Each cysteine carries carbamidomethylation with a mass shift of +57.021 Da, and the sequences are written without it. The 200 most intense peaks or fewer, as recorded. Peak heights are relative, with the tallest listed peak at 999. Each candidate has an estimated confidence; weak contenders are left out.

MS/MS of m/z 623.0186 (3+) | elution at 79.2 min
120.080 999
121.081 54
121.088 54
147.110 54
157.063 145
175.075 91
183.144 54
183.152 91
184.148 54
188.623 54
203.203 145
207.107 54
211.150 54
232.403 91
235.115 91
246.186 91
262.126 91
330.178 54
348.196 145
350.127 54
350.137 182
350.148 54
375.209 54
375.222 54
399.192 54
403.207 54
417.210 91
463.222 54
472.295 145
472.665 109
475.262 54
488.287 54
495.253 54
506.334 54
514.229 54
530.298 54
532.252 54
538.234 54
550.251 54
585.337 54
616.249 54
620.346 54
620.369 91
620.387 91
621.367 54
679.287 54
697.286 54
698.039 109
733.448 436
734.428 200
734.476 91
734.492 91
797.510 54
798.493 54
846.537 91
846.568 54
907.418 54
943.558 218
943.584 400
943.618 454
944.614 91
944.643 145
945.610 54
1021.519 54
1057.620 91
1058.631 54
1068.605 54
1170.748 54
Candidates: {"SDFLSFLNPIINFLVK": 0.99}
Elemental formula: C91H139N19O23
Error: +2.6 ppm
Explained intensity: 50%
Backbone bonds with an ion: 12 of 15
Residues the ladder does not order: S1-F3, F13-L14
Fragment matches:
- F immonium, 120.080
- F immonium isotope, 121.081
- y1, 147.110
- a2, 175.075
- y2, 246.186
- FLS-H2O internal, 330.178
- FLS internal, 348.196
- b3, 350.137
- b4, 463.222
- y8++, 472.295
- IINF internal, 488.287
- FLSF internal, 495.253
- y4, 506.334
- b5-H2O, 532.252
- b5, 550.251
- PIINF internal, 585.337
- y5, 620.369
- y5 isotope, 621.367
- b6-H2O, 679.287
- y6, 733.448
- y7, 846.537
- b8-NH3, 907.418
- y8, 943.584
- b9, 1021.519
- y9, 1057.620
- y9 isotope, 1058.631
- y10, 1170.748

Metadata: Sampled organism(s): Vitis vinifera. The sample: material: leaf apoplastic fluid; extract: apoplastic proteins, methanol/ammonium acetate precipitated, in-gel trypsin digest. Enzymatic digestion was performed using trypsin. Run on TripleTOF 6600.